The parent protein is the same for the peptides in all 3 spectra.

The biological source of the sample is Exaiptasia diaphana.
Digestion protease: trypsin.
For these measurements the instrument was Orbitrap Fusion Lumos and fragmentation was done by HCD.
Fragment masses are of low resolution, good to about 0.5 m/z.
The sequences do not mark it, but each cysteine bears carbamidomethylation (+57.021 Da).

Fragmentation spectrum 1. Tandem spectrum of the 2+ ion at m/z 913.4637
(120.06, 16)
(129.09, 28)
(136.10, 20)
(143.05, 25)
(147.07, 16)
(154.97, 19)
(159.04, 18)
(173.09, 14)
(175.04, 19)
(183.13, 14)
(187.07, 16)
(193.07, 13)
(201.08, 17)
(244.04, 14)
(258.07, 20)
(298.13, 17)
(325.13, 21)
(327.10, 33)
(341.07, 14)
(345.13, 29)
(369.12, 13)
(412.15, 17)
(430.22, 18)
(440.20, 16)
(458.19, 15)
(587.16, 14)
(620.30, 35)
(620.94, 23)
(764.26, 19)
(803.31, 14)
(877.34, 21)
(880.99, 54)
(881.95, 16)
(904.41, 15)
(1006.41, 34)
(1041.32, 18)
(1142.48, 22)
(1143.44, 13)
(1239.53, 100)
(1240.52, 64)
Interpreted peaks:
147.07 y1
803.31 y7
1142.48 y10
1239.53 y11
620.30 y11^2
143.05 b2
258.07 b3
345.13 b4
458.19 b5
587.16 b6
129.09 y1-H2O
327.10 b4-H2O
440.20 b5-H2O
430.22 a5
904.41 p-H2O^2
1143.44 y10 M+1
1240.52 y11 M+1
Putative peptide: AADSIEPPEIQQAIESK
Estimated confidence: 99%

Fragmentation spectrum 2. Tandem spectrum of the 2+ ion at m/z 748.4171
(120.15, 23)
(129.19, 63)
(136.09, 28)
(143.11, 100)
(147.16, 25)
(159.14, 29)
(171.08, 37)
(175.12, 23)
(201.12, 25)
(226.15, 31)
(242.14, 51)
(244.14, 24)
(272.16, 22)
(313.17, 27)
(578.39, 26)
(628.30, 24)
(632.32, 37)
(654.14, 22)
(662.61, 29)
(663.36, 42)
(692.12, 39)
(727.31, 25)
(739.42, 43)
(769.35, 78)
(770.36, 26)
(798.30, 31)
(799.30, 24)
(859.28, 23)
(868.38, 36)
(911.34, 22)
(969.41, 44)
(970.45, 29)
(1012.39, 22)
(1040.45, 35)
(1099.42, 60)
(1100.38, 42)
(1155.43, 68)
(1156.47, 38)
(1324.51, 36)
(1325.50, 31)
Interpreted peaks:
175.12 y1
632.32 y6
769.35 y7
868.38 y8
969.41 y9
1040.45 y10
1155.43 y11
578.39 y11^2
663.36 y13^2
692.12 y14^2
171.08 b2
242.14 b3
628.30 b7
727.31 b8
143.11 a2
313.17 a4
739.42 p-H2O^2
770.36 y7 M+1
970.45 y9 M+1
1156.47 y11 M+1
Putative peptide: LGAVDATVHTVLGSR
Estimated confidence: 99%

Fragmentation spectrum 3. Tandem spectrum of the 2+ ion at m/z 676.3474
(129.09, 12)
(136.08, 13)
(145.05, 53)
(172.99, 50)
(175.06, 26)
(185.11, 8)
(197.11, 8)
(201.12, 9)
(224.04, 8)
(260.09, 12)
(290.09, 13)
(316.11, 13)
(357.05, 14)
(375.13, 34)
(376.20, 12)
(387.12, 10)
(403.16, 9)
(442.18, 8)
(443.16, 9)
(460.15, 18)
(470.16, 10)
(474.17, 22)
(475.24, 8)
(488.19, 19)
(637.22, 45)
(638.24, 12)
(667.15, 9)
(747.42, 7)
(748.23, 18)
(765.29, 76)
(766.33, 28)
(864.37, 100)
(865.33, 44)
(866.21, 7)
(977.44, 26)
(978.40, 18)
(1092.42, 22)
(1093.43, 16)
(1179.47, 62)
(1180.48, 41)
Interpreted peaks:
175.06 y1
290.09 y2
403.16 y3
474.17 y4
637.22 y5
765.29 y6
864.37 y7
977.44 y8
1092.42 y9
1179.47 y10
172.99 b2
260.09 b3
375.13 b4
488.19 b5
747.42 y6-H2O
748.23 y6-NH3
357.05 b4-H2O
470.16 b5-H2O
145.05 a2
460.15 a5
667.15 p-H2O^2
136.08 Imm-Y
376.20 b4 M+1
475.24 y4 M+1
638.24 y5 M+1
766.33 y6 M+1
865.33 y7 M+1
978.40 y8 M+1
1093.43 y9 M+1
1180.48 y10 M+1
Putative peptide: TASDIVQYALDR
Estimated confidence: 99%

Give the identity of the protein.
protein disulfide-isomerase (A0A913WX66).

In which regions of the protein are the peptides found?
LGAVDATVHTVLGSR (211-225), TASDIVQYALDR (255-266), AADSIEPPEIQQAIESK (267-283).

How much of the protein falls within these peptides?
44 out of 440 residues (10%).